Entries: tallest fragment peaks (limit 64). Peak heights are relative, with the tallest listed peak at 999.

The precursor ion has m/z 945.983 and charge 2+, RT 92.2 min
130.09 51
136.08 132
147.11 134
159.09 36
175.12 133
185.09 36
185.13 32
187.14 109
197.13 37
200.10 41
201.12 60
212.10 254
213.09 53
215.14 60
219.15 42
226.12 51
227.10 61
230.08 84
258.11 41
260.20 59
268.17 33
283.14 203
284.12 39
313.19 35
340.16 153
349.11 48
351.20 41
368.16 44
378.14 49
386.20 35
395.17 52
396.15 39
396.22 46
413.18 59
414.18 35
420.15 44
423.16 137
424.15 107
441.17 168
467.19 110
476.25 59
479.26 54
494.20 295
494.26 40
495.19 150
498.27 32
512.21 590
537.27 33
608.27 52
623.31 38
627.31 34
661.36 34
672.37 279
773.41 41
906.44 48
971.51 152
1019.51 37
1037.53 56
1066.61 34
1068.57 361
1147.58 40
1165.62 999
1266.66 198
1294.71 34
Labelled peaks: 147.11 -> y1 +K | 260.20 -> y2 +I | 672.37 -> y5 +PEW | 773.41 -> y6 +T | 971.51 -> y8 +PT | 1068.57 -> y9 +P | 1165.62 -> y10 +P | 1266.66 -> y11 +T | 230.08 -> b2 +(cam)-DG | 441.17 -> b4 +PN | 512.21 -> b5 +A | 130.09 -> y1-NH3 | 423.16 -> b4-H2O | 424.15 -> b4-NH3 | 494.20 -> b5-H2O | 608.27 -> b6-NH3 | 185.13 -> internal AL | 187.14 -> internal LT-CO | 197.13 -> internal LT-H2O | 212.10 -> internal PN | 215.14 -> internal LT | 227.10 -> internal PE | 283.14 -> internal PNA | 340.16 -> internal GPNA | 396.22 -> internal PNAL | 413.18 -> internal PEW | 494.26 -> internal PPPTT | 623.31 -> internal PPTTPE | 159.09 -> imm. W
Candidate: (cam)-DGPNALTPPPTTPEWIK
Confidence: 0.55
Other contenders: D(cam)GPNALTPPPTTPEWIK (prob. 0.05); anything else (prob. 0.40)

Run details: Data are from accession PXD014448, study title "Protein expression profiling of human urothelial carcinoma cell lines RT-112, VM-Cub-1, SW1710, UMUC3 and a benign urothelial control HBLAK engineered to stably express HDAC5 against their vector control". The sample was taken from Homo sapiens. Sample conditions: strain: VM-CUB-1; material: cultured cells; genotype: empty vector control; health: urothelial carcinoma; medium: DMEM GlutaMAX with 10% fetal calf serum. Digestion was done with trypsin. The peptide ions were fragmented by HCD; the mass spectrometer was Q Exactive.